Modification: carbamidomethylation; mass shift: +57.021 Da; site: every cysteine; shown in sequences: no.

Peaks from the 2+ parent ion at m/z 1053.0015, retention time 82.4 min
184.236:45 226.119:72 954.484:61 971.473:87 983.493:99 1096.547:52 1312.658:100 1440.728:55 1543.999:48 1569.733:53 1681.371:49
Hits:
1. YPQFEQSEIFSLQDAFR 0.90
Formula: C97H137N23O30 | Monoisotopic mass: 2103.9902 Da | Error: -0.8 ppm | Bond coverage: 5 of 16 | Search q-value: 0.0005 | From protein: Fimbrin (ASPBRDRAFT_59044, A0A1L9U7G7) | Organism: Aspergillus brasiliensis | Measured neutral mass: 2103.988 Da
Labelled peaks:
y11: 1312.658
y8: 983.493
y16²⁺: 971.473
internal PQ: 226.119
y12: 1440.728
y13: 1569.733

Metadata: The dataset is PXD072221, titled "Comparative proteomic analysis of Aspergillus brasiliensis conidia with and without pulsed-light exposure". This sample is of Aspergillus brasiliensis CBS 101740 origin. Proteins were cut into peptides with trypsin. Data acquired on Q Exactive HF.